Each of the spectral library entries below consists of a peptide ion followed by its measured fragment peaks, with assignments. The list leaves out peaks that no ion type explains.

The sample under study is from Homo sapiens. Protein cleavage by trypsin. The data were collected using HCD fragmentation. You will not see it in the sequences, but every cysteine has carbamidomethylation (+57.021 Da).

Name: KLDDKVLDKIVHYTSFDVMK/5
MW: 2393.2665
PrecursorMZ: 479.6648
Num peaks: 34
120.082 999 immonium F
129.103 366 y(1)-H2O
130.087 96 y(1)-NH3
136.077 189 immonium Y
147.114 281 y(1)
187.109 64 int. DV-CO
189.116 101 y(3) 2+
215.104 50 int. DV
246.629 73 y(4) 2+
260.144 47 y(2)-H2O
263.105 59 int. FD
278.155 503 y(2)
320.165 124 y(5) 2+
340.189 96 b(3)-NH3
357.215 303 b(3)
377.225 413 y(3)
464.266 67 b(8) 2+
468.947 86 b(12) 3+
476.062 85 prec-H2O 5+
476.260 232 prec-NH3 5+
476.461 293 prec-NH3 5+ M+1
476.660 154 prec-NH3 5+ M+2
476.861 68 prec-NH3 5+ M+3
492.252 751 y(4)
523.305 84 b(13) 3+
556.989 113 b(14) 3+
585.997 372 b(15) 3+
613.803 47 y(10) 2+
635.021 74 b(16) 3+
639.320 138 y(5)
673.365 225 b(17) 3+
702.920 59 b(12) 2+
726.355 142 y(6)
827.400 49 y(7)
Assignment confidence: almost certain, 99%

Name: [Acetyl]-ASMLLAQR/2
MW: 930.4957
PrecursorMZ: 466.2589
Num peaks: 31
114.056 28 b(1)
158.094 14 y(1)-NH3
175.120 158 y(1)
183.078 42 b(2)-H2O
191.086 171 int. SM-CO
199.182 25 int. LL-CO
200.105 36 int. AQ
201.088 146 b(2)
217.138 53 int. ML-CO
219.081 108 int. SM
227.176 21 int. LL
245.133 27 int. ML
286.154 61 y(2)-NH3
303.180 100 y(2)
304.135 140 a(3)
313.189 13 int. LAQ
314.119 247 b(3)-H2O
332.130 331 b(3)
332.166 40 int. SML
357.191 63 y(3)-NH3
374.217 523 y(3)
427.201 15 b(4)-H2O
445.214 132 b(4)
457.253 14 prec-H2O 2+
470.276 65 y(4)-NH3
487.302 999 y(4)
583.360 37 y(5)-NH3
600.387 921 y(5)
731.429 161 y(6)
800.450 18 y(7)-H2O
818.461 106 y(7)
Assignment confidence: almost certain, 99%

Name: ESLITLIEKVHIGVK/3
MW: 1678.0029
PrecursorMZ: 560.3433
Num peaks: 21
129.103 478 y(1)-H2O
130.087 163 y(1)-NH3
147.113 183 y(1)
199.072 218 b(2)-H2O
217.082 97 b(2)
303.205 336 y(3)
310.215 91 int. LIT-H2O
312.157 363 b(3)-H2O
328.224 212 int. LIT
407.240 107 int. VHIG
416.288 123 y(4)
425.243 344 b(4)-H2O
526.292 194 b(5)-H2O
553.350 457 y(5)
618.890 999 y(11) 2+
652.409 187 y(6)
675.436 210 y(12) 2+
763.474 114 y(7)-NH3
780.510 389 y(7)
909.557 394 y(8)
1022.627 146 y(9)
Assignment confidence: almost certain, 99%

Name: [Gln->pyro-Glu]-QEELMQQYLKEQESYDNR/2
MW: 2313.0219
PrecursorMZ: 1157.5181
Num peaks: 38
175.119 31 y(1)
241.081 61 b(2)
257.124 43 int. QQ
260.105 47 int. MQ
289.162 999 y(2)
370.124 331 b(3)
404.186 93 y(3)
455.212 153 a(4)
483.208 879 b(4)
567.252 78 y(4)
614.251 421 b(5)
654.283 282 y(5)
742.308 61 b(6)
783.322 73 y(6)
786.876 45 y(12) 2+
850.890 47 y(13) 2+
851.399 57 y(13) 2+ M+1
870.359 265 b(7)
894.360 60 y(7)-NH3
911.386 290 y(7)
916.419 76 y(14) 2+
916.917 150 y(14) 2+ M+1
972.952 51 y(15) 2+
1022.411 54 y(8)-H2O
1033.424 204 b(8)
1037.479 147 y(16) 2+
1040.425 514 y(8)
1148.516 226 prec-H2O 2+
1149.017 505 prec-NH3 2+
1151.505 86 y(9)-NH3
1168.525 602 y(9)
1281.613 302 y(10)
1403.652 67 b(11)
1444.672 251 y(11)
1572.734 78 y(12)
1573.727 139 y(12) M+1
1700.787 72 y(13)
2025.856 240 b(16)
Assignment confidence: almost certain, 99%

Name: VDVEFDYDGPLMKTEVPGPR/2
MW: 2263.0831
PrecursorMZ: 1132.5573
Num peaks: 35
120.081 47 immonium F
136.076 39 immonium Y
175.120 66 y(1)
215.104 139 b(2)
229.120 54 int. VE
314.172 71 b(3)
344.148 64 int. DVE
376.190 40 int. VEF
392.148 38 int. EFD
415.220 51 a(4)
426.249 605 y(4)
443.219 263 b(4)
491.217 129 int. DVEF
525.319 287 y(5)
590.289 53 b(5)
641.358 252 y(12) 2+
654.360 83 y(6)
705.309 56 b(6)
755.412 311 y(7)
780.408 254 y(14) 2+
837.903 125 y(15) 2+
883.504 302 y(8)
911.450 184 y(16) 2+
975.973 224 y(17) 2+
983.401 141 b(8)
1014.545 168 y(9)
1025.511 498 y(18) 2+
1123.565 62 prec-H2O 2+
1124.054 155 prec-NH3 2+
1224.693 213 y(11)
1281.706 999 y(12)
1396.733 316 y(13)
1559.821 250 y(14)
1674.830 127 y(15)
1821.878 47 y(16)
Assignment confidence: almost certain, 99%

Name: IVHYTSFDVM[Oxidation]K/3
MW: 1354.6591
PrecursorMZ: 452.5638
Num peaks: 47
110.072 94 immonium H
120.082 999 immonium F
129.103 90 y(1)-H2O
136.077 123 immonium Y
147.114 68 y(1)
185.166 128 a(2)
207.115 86 int. SF-CO
213.162 50 b(2)
230.152 71 y(2)-CH4SO
235.109 64 int. SF
237.137 192 int. VH
247.112 51 int. VM[Oxidation]
254.627 65 y(4) 2+
263.105 74 int. FD
294.149 242 y(2)
298.666 52 b(5)-H2O 2+
301.132 91 int. HY
307.672 72 b(5) 2+
328.159 209 y(5) 2+
329.220 61 y(3)-CH4SO
342.182 128 b(6)-H2O 2+
350.222 179 b(3)
351.190 41 b(6) 2+
362.139 41 int. DVM[Oxidation]
371.677 34 y(6) 2+
393.219 391 y(3)
400.200 57 int. VHY
444.249 278 y(4)-CH4SO
482.236 57 b(8) 2+
501.252 58 int. VHYT
508.248 949 y(4)
513.287 87 b(4)
540.267 35 y(9)-CH4SO 2+
572.264 139 y(9) 2+
589.802 34 y(10)-CH4SO 2+
591.319 130 y(5)-CH4SO
596.327 60 b(5)-H2O
614.335 127 b(5)
621.799 193 y(10) 2+
655.316 351 y(5)
678.350 51 y(6)-CH4SO
683.356 294 b(6)-H2O
701.366 274 b(6)
742.349 155 y(6)
843.398 41 y(7)
963.468 57 b(8)
1006.467 63 y(8)
Assignment confidence: almost certain, 99%